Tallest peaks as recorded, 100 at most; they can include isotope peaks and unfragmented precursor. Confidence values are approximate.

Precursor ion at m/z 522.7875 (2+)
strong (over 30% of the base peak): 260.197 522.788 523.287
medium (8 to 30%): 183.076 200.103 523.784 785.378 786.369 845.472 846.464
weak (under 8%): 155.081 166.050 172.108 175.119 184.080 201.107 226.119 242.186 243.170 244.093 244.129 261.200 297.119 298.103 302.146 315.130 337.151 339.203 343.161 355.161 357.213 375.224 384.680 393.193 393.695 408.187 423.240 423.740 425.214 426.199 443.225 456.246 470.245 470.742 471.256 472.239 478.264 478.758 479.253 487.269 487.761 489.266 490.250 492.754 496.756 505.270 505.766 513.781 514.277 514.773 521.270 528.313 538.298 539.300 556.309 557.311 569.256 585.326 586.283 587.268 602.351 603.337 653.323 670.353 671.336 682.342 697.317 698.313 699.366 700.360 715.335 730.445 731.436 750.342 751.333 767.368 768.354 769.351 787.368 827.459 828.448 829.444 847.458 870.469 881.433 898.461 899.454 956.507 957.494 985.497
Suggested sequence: AQDKLNDIK 0.99
Modified residues: none
Chemical formula: C44H77N13O16
Theoretical neutral mass: 1043.5611 Da
Precursor error: -0.6 ppm
Matched intensity: 82%
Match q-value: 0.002
Species: Homo sapiens
Observed mass: 1043.560 Da
Cleavage: one end was not made by the enzyme
Identified fragments:
y2 260.197
y3 375.224
y4 489.266
y5 602.351
y6 730.445
y7 845.472
y7^2+ 423.240
y8^2+ 487.269
b2 200.103
b3 315.130
b4 443.225
b5 556.309
b6 670.353
b7 785.378
b7^2+ 393.193
b8 898.461
y2-H2O 242.186
y2-NH3 243.170
y3-H2O 357.213
y4-H2O 471.256
y4-NH3 472.239
y5-NH3 585.326
y7-H2O 827.459
y7-NH3 828.448
y8-NH3 956.507
y8-H2O^2+ 478.264
y8-NH3^2+ 478.758
b2-NH3 183.076
b3-H2O 297.119
b3-NH3 298.103
b4-H2O 425.214
b4-NH3 426.199
b5-H2O 538.298
b6-NH3 653.323
b7-H2O 767.368
b7-NH3 768.354
b7-NH3^2+ 384.680
b8-NH3 881.433
a2 172.108
a5 528.313
a8 870.469
prec-H2O^2+ 513.781
prec-NH3^2+ 514.277
prec^2+ 522.788
internal QD 244.093
internal DK 244.129
internal LND 343.161
internal LNDI 456.246
b2-NH3 isotope 184.080
b2 isotope 201.107
y2 isotope 261.200
b7^2+ isotope 393.695
y7^2+ isotope 423.740
prec-NH3^2+ isotope 514.773
prec^2+ isotope 523.287
prec^2+ 2nd isotope 523.784
b5-H2O isotope 539.300
b5 isotope 557.311
b7-NH3 isotope 769.351
y7-NH3 isotope 829.444

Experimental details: The sample was prepared from Homo sapiens. The sample: material: purified recombinant MRN complex with ATM and DNA; strain: Expi293F (expression host); treatment: BS3 crosslinking with 80 bp dsDNA, ATP and ATM; extract: in-gel trypsin digest. The enzyme used for digestion was trypsin. The experiment used Orbitrap Exploris 480 as its mass spectrometer. Note that fragments of known charge are reported as if singly charged.